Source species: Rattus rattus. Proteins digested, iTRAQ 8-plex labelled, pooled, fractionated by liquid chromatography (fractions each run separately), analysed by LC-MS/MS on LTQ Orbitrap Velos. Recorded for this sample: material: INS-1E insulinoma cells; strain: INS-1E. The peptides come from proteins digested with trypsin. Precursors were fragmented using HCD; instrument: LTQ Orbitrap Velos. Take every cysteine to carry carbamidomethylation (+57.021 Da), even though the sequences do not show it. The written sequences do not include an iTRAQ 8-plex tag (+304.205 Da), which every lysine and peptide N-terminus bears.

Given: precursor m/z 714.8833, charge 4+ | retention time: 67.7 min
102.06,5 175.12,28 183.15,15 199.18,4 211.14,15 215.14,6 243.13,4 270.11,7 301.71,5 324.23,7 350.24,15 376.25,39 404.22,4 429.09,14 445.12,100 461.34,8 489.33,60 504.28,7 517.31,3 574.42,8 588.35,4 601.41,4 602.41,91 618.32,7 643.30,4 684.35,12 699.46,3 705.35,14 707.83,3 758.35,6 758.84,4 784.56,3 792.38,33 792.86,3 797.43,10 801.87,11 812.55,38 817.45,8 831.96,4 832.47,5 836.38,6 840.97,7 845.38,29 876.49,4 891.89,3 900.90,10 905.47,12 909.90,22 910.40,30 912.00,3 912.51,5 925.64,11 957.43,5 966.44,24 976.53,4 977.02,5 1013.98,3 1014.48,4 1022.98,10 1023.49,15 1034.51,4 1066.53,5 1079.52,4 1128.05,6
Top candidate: ALLPLLLESSTESAAEISSNSLER plus a sodium ion in place of a proton (+21.982 Da), site not determined
Estimated probability: 90%
Measured neutral mass: 2855.504 Da
Annotated peaks:
102.06,5(imm. E) 175.12,28(y1) 183.15,15(int(LP-CO)) 199.18,4(?) 211.14,15(int(LP)) 215.14,6(int(LE-CO)) 243.13,4(int(LE)) 270.11,7(?) 301.71,5(?) 324.23,7(int(LLP)) 350.24,15(?) 376.25,39(b1) 404.22,4(?) 429.09,14(?) 445.12,100(?) 461.34,8(a2) 489.33,60(b2) 504.28,7(y4) 517.31,3(?) 574.42,8(a3) 588.35,4(?) 601.41,4(?) 602.41,91(b3) 618.32,7(y5) 643.30,4(?) 684.35,12(?) 699.46,3(b4) 705.35,14(y6) 707.83,3(y13^2) 758.35,6(y14^2) 758.84,4(y14^2 isotope) 784.56,3(a5) 792.38,33(y7) 792.86,3(y15-H2O^2) 797.43,10(?) 801.87,11(y15^2) 812.55,38(b5) 817.45,8(?) 831.96,4(?) 832.47,5(?) 836.38,6(y16-H2O^2) 840.97,7(?) 845.38,29(y16^2) 876.49,4(?) 891.89,3(?) 900.90,10(y17-H2O^2) 905.47,12(y8) 909.90,22(y17^2) 910.40,30(y17^2 isotope) 912.00,3(?) 912.51,5(?) 925.64,11(b6) 957.43,5(y18-H2O^2) 966.44,24(y18^2) 976.53,4(?) 977.02,5(?) 1013.98,3(y19-H2O^2) 1014.48,4(y19-NH3^2) 1022.98,10(y19^2) 1023.49,15(y19^2 isotope) 1034.51,4(y9) 1066.53,5(?) 1079.52,4(y20^2) 1128.05,6(y21^2)